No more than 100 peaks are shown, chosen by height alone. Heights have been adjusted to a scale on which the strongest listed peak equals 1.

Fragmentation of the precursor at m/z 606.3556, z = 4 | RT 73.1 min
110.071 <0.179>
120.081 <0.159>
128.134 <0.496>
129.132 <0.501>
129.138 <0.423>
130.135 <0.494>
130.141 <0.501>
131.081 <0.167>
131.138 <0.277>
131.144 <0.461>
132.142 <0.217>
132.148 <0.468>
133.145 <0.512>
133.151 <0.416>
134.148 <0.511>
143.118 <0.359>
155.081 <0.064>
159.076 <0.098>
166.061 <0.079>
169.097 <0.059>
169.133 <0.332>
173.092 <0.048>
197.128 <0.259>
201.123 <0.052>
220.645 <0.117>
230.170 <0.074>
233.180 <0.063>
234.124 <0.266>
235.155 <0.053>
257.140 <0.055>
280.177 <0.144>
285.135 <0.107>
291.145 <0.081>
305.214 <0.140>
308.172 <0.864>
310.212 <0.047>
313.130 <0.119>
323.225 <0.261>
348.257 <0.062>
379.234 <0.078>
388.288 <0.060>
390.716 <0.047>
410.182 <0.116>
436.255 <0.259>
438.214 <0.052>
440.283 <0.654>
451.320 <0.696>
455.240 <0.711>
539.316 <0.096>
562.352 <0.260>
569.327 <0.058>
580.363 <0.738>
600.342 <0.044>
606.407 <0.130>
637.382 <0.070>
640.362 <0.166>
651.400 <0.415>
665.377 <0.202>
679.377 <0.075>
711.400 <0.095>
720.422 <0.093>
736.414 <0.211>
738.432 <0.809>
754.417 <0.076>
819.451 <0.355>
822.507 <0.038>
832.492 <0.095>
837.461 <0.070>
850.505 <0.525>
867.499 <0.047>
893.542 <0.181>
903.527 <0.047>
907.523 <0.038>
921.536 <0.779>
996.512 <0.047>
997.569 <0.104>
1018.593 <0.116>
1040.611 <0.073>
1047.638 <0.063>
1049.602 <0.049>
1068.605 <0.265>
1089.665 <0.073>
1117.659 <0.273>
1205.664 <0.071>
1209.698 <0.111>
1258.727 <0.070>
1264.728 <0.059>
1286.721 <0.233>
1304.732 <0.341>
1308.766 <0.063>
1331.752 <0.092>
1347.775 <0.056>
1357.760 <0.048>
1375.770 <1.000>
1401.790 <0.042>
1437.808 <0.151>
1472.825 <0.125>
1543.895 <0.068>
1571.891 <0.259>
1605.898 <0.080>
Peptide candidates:
#1 [TMTpro]-IH[Carbamidomethyl]FPLATYAPVISAEK[TMTpro]	0.70
#2 something else	0.30
Fragment matches: immonium H = 110.071; immonium F = 120.081; reporter = 128.134; reporter = 129.132; reporter = 129.138; reporter = 130.135; reporter = 130.141; reporter = 131.138; reporter = 131.144; reporter = 132.142; reporter = 132.148; reporter = 133.145; reporter = 133.151; reporter = 134.148; intact tag = 305.214; int. PVI = 310.212; y1 = 451.320; y2-H2O = 562.352; y2 = 580.363; y3 = 651.400; b9-H2O^2+ = 679.377; y4-H2O = 720.422; y4 = 738.432; y7 = 1047.638; b8-H2O = 1286.721; b8 = 1304.732; a9 = 1347.775; b9-H2O = 1357.760; b9 = 1375.770; b10 = 1472.825; a11 = 1543.895; b11 = 1571.891

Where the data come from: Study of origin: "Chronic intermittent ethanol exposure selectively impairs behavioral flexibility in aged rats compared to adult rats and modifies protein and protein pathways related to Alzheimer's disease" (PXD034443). Taxon: Rattus norvegicus. The sample: material: hippocampus; time: aged (70 weeks old at start); tmt mix: ethanol gavage and water gavage rats; fraction: 19. The enzyme used for digestion was trypsin. MS/MS acquired on Q Exactive HF.